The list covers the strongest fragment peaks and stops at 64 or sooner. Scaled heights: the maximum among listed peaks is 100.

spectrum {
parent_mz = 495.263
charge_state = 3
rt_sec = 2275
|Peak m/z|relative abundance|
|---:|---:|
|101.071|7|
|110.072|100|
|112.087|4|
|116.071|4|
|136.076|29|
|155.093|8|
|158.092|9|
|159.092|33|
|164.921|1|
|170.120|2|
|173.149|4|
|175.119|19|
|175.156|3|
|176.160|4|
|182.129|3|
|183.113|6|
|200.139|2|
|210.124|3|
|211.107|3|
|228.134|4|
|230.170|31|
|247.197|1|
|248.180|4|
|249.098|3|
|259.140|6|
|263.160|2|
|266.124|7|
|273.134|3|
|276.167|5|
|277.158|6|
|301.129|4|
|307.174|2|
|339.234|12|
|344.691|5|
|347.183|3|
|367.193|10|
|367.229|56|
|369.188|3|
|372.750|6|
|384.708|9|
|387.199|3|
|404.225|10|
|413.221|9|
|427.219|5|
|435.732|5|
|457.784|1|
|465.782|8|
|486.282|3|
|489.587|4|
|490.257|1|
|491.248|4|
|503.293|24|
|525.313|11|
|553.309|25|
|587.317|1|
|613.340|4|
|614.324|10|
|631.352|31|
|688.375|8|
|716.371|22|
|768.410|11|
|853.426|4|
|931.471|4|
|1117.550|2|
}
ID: [+229.1629]-HWYHQVQTR
Confidence in the match: confident
Other candidates: none in contention
Elemental formula: C65[13C]4H99N20[15N]O16; Theoretical neutral mass: 1482.7683 Da; Bonds covered: 8 of 8; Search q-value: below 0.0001; Protein's organism: Mus musculus
Marked peaks: immonium Q (101.071), immonium H (110.072), immonium R-17 (112.087), immonium Y (136.076), y1-17 (158.092), immonium W (159.092), y1 (175.119), QV-28 internal (200.139), QV internal (228.134), tag ion (230.170), y2-17 (259.140), HQ internal (266.124), YH-28 internal (273.134), y2 (276.167), b2(2+) (277.158), YH internal (301.129), y5-18(2+) (307.174), a1 (339.234), b1 (367.229), y6(2+) (384.708), y3-17 (387.199), y3 (404.225), b4(2+) (427.219), precursor-17(3+) (489.587), b5(2+) (491.248), y4 (503.293), a2 (525.313), b2 (553.309), y5-18 (613.340), y5-17 (614.324), y5 (631.352), a3 (688.375), b3 (716.371), y6 (768.410), b4 (853.426), y7 (931.471), y8 (1117.550)

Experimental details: Sample species: Mus musculus. Conditions of this sample: material: CD4+ T cell blasts; extract: streptavidin affinity purification; mixed: p110δ-AviTag vs control pull-down, unstimulated vs TCR-stimulated. Protein cleavage by trypsin. Instrument: Q Exactive Plus, HCD.